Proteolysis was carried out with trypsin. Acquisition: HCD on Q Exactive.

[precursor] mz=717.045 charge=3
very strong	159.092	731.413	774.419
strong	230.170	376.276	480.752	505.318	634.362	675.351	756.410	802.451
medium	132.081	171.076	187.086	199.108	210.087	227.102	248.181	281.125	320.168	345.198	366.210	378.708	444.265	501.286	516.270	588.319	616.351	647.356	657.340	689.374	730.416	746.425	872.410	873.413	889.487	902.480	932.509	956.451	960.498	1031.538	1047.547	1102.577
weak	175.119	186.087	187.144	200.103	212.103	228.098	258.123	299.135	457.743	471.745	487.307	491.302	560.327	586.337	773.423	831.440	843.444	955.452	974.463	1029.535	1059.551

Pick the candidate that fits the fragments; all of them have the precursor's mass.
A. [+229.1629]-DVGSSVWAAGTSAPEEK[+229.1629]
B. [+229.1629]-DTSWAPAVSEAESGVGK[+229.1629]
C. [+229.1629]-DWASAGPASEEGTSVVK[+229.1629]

Best fit: A
Matched b and y ions by option: 17 for A, 2 for B and 3 for C.

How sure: 99%
Explained peaks: 731.413 = y4 | 774.419 = b6 | 159.092 = imm. W | 675.351 = b5 | 376.276 = y1 | 505.318 = y2 | 230.170 = tag ion | 634.362 = y3 | 756.410 = b6-H2O | 802.451 = y5 | 657.340 = b5-H2O | 1031.538 = b8 | 960.498 = b7 | 366.210 = y4²⁺ | 746.425 = a6 | 889.487 = y6 | 932.509 = a7 | 588.319 = b4 | 345.198 = b1 | 1047.547 = y8 | 1102.577 = b9 | 501.286 = b3 | 616.351 = y3-H2O | 444.265 = b2 | 647.356 = a5 | 199.108 = int PE-CO | 227.102 = int PE | 487.307 = y2-H2O | 258.123 = int WA | 200.103 = int AAG | 1029.535 = y8-H2O | 560.327 = a4